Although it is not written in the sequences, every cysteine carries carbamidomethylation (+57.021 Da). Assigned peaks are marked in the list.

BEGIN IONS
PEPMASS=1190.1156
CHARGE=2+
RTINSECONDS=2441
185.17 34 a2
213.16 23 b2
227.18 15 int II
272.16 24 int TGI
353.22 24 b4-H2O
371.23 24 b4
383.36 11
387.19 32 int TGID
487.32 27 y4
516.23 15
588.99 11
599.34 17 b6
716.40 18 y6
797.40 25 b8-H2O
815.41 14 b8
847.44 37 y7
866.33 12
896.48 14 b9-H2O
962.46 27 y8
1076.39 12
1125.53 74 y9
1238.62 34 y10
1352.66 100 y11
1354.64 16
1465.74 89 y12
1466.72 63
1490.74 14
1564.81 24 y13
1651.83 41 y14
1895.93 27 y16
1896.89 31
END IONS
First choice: IVTGIDESVINIYDMNDNIIK, 99%
Modified residues: none
Elemental formula: C104H171N25O36S
Theoretical neutral mass: 2378.2039 Da
Matched intensity: 80%
Backbone bonds with an ion: 14 of 20
Observed mass: 2378.217 Da

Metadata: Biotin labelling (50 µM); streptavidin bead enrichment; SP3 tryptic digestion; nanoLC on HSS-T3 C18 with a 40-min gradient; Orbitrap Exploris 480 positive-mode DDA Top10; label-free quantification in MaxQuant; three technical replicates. The sample: organism: Plasmodium falciparum; strain: NF54; extract: streptavidin pull-down of biotinylated proteins; method: nanoLC-MS/MS Orbitrap Exploris 480 DDA positive mode. enzyme=trypsin. The fragmentation method was HCD.